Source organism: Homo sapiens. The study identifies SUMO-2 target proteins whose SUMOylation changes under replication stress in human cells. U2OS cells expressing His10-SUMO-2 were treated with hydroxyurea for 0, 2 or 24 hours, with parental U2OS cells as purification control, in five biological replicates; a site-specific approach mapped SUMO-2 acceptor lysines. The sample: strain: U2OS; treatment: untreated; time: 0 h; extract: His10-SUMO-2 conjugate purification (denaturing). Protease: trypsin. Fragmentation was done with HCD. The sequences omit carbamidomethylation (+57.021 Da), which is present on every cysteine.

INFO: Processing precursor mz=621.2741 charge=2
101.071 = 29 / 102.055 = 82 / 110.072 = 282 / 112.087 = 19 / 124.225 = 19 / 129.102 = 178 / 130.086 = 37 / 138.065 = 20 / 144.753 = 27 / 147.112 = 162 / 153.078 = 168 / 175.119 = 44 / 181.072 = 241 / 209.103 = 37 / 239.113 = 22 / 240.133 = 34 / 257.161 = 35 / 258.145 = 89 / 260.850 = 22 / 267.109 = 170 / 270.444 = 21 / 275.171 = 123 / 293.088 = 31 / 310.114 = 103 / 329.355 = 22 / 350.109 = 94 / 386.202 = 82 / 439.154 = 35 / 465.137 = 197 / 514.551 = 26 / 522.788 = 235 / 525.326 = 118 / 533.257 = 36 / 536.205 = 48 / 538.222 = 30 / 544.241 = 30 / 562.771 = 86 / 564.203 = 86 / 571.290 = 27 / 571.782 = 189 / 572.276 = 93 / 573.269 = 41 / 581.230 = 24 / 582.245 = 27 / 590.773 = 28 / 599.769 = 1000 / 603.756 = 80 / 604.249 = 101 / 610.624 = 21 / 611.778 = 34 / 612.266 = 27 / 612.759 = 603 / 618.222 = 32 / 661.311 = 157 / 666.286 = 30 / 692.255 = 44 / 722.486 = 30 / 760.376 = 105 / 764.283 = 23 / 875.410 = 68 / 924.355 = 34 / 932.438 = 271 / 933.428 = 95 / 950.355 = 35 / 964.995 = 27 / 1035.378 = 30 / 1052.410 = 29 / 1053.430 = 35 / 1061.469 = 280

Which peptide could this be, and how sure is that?
[Carbamyl]-HEGDVQEEQK, confident, 99%

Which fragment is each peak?
Imm-Q at 101.071 | Imm-E at 102.055 | Imm-H at 110.072 | y1-H2O at 129.102 | y1-NH3 at 130.086 | y1 at 147.112 | a1 at 153.078 | b1 at 181.072 | y2-H2O at 257.161 | y2-NH3 at 258.145 | y2 at 275.171 | b2 at 310.114 | y3-H2O at 386.202 | y4 at 533.257 | b5 at 581.230 | precursor-H2O^2 at 612.266 | precursor-NH3^2 at 612.759 | y5 at 661.311 | b6-NH3 at 692.255 | y6 at 760.376 | y7 at 875.410 | y8 at 932.438 | b8-NH3 at 950.355 | y9 at 1061.469

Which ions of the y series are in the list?
y1, y2, y4, y5, y6, y7, y8 and y9.

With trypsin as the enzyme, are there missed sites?
Zero.

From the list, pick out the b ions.
b1, b2 and b5.

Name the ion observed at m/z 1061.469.
That peak, m/z 1061.469, is y9: the last 9 residues (EGDVQEEQK), charge 1+.